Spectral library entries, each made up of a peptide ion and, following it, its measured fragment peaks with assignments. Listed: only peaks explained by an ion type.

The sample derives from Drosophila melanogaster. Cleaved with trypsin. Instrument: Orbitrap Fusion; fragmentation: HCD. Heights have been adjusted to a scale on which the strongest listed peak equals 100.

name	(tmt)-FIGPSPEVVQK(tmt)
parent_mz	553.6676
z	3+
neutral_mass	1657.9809
m/z	RelativeIntensity (%)	annotation
199.107	26.34	int. PE-CO
227.102	50.68	int. PE
230.170	93.26	whole tag
349.243	21.96	a1
376.275	100.00	y1
377.239	43.33	b1
486.323	13.56	y2-H2O
487.309	15.31	y2-NH3
490.322	30.64	b2
504.334	91.94	y2
547.344	73.88	b3
603.402	42.24	y3
702.467	19.21	y4
703.430	23.86	a5
713.420	29.39	b5-H2O
731.427	48.19	b5
957.527	31.88	b7
Confidence: firm

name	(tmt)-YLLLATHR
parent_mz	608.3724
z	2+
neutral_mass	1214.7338
m/z	RelativeIntensity (%)	annotation
110.071	79.12	immonium H
136.076	23.11	immonium Y
175.119	46.27	y1
230.170	100.00	whole tag
312.178	7.17	y2
365.239	16.35	a1
393.234	20.75	b1
396.199	11.43	y3-NH3
506.317	18.70	b2
580.319	7.43	y5-NH3
597.345	9.43	y5
599.861	8.59	prec-NH3 2+
619.401	36.07	b3
732.486	24.10	b4
803.524	24.33	b5
823.516	15.27	y7
886.565	12.00	b6-H2O
904.568	11.71	b6
Confidence: firm